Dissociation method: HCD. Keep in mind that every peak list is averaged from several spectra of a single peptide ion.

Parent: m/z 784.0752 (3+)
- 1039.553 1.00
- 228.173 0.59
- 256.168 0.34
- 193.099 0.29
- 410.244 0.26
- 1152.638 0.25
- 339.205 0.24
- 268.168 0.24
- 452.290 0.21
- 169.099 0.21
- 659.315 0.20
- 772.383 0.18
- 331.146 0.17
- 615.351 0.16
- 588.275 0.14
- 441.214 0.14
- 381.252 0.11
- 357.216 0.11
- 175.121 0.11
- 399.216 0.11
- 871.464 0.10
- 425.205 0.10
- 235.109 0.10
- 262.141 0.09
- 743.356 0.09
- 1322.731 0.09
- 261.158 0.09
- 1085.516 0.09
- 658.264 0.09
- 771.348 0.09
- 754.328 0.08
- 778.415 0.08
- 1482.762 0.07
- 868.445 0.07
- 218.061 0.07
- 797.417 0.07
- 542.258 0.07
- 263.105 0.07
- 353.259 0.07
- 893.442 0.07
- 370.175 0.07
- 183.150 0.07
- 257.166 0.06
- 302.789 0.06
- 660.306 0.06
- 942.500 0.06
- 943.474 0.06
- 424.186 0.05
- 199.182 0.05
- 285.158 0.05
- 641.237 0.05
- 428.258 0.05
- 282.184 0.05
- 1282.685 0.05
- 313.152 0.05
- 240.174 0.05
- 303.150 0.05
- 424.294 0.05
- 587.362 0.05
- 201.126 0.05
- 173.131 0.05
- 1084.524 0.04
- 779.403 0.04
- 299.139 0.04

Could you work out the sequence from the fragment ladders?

Precursor (3+) at m/z 784.0752: neutral mass 2349.204 Da.

Stepping through the y ions from the C-terminus, beginning from water plus a proton (19.018):
y2 262.141: +243.123 = a gap that may be D + K, or R + S (this step gives no order)
y3 425.205: +163.064 = Y
y4 588.275: +163.070 = Y
y5 659.315: +71.040 = A
y6 772.383: +113.068 = L/I
y7 871.464: +99.081 = V
y8 942.500: +71.036 = A
y9 1039.553: +97.053 = P
y10 1152.638: +113.085 = L/I
y12 1322.731: +170.093 = a gap that may be A + V, or G + L/I (this step gives no order)
y 1482.762: +160.031 = a gap that may be C + G (this step gives no order)
The last y ion falls 867.45 short of MH+, which corresponds to a gap that this step does not resolve

b series | from N-terminus | start H+ (1.007):
b2 256.168: +255.161 = a gap that may be R + V (this step gives no order)
b3 357.216: +101.048 = T
b4 428.258: +71.042 = A
b 797.417: +369.159 = a gap that this step does not resolve
b 868.445: +71.028 = A
b 1085.516: +217.071 = a gap that may be C + N (this step gives no order)

From b 1085.516, y 1322.731 and the neutral mass: 57.03 = G
From b 1085.516, y 1152.638 and the neutral mass: 113.06 = L/I

Reading, N- to C-terminus: (255.161 Da)TA(369.159 Da)A(160.031 Da)GLLPAVLAYY(243.123 Da) (unresolved stretches are given as masses). L = Leu or Ile.

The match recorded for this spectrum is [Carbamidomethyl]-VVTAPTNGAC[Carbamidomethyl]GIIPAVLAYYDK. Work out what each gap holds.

[Carbamidomethyl]-VV weighs 255.158, for the gap of 255.161.
PTNG weighs 369.165, for the gap of 369.159.
C[Carbamidomethyl] weighs 160.031, for the gap of 160.031.
DK weighs 243.122, for the gap of 243.123.
The whole peptide comes to 2349.204 Da, against 2349.204 measured.

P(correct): 99%
Peak assignments:
internal-AP: 169.099
internal-VT-CO: 173.131
internal-VT: 201.126
internal-C[Carbamidomethyl]G: 218.061
a2: 228.173
internal-AY: 235.109
b2: 256.168
y2: 262.141
internal-PAV: 268.168
internal-IPA: 282.184
internal-PTN: 313.152
internal-C[Carbamidomethyl]GI: 331.146
b3-H2O: 339.205
b3: 357.216
internal-PTNG: 370.175
internal-GIIP: 381.252
b4-H2O: 410.244
y3: 425.205
b4: 428.258
internal-PTNGA: 441.214
internal-PAVLA: 452.290
y4: 588.275
internal-PAVLAY: 615.351
y5: 659.315
y6: 772.383
precursor-NH3 3+: 778.415
b8-H2O: 779.403
b8: 797.417
b9: 868.445
y7: 871.464
y8: 942.500
y9: 1039.553
b11: 1085.516
y10: 1152.638
y12: 1322.731
y13: 1482.762